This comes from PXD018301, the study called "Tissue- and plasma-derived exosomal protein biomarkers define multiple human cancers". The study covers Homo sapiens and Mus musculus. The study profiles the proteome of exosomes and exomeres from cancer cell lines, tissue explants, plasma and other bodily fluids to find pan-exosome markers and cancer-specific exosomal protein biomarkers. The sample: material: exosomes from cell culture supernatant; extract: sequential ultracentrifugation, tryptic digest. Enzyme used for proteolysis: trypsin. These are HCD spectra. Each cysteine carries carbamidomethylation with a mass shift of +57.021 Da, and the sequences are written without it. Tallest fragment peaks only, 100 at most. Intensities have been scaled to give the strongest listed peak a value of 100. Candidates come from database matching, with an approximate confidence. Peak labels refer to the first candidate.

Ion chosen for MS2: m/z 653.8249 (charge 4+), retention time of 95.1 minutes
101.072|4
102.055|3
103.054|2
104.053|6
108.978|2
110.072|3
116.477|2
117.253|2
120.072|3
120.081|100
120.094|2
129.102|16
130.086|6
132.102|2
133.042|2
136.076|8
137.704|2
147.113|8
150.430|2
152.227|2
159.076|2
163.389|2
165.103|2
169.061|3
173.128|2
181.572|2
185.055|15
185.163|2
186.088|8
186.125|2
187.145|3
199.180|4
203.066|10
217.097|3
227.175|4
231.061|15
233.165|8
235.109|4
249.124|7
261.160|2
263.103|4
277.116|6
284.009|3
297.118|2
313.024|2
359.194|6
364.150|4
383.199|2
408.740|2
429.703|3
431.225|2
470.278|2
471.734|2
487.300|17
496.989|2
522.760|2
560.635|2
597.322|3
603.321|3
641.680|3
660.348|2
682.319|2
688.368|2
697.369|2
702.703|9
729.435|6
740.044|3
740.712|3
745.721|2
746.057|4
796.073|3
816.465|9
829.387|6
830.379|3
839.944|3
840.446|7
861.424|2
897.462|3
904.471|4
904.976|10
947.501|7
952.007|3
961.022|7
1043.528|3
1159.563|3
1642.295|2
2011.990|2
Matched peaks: 147.113 (y1 +K), 487.300 (y4 +PSR), 729.435 (y7 +GGK), 816.465 (y8 +S), 408.740 (y8++), 947.501 (y9 +M), 839.944 (y15++), 904.471 (y16++ +E), 603.321 (y16+++), 961.022 (y17++ +L), 702.703 (y19+++ +GQ), 745.721 (y20+++ +E), 231.061 (b2 +DD), 129.102 (y1-H2O), 130.086 (y1-NH3), 470.278 (y4-NH3), 952.007 (y17-H2O++), 203.066 (a2), 186.088 (internal GQ), 186.125 (internal GK), 199.180 (internal LL-CO), 227.175 (internal LL), 233.165 (internal FL-CO), 235.109 (internal DF-CO), 249.124 (internal FE-CO), 261.160 (internal FL), 263.103 (internal DF), 277.116 (internal FE), 101.072 (immonium Q), 102.055 (immonium E), 104.053 (immonium M), 120.081 (immonium F), 746.057 (y20+++ iso1)
Match: DDFEGQLESDRFLLMSGGKPSRK, confident, 99%
Mods: none
Calculated mass: 2611.2701 Da
Mass error: +0.2 ppm
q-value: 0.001
Precursor neutral mass: 2611.270 Da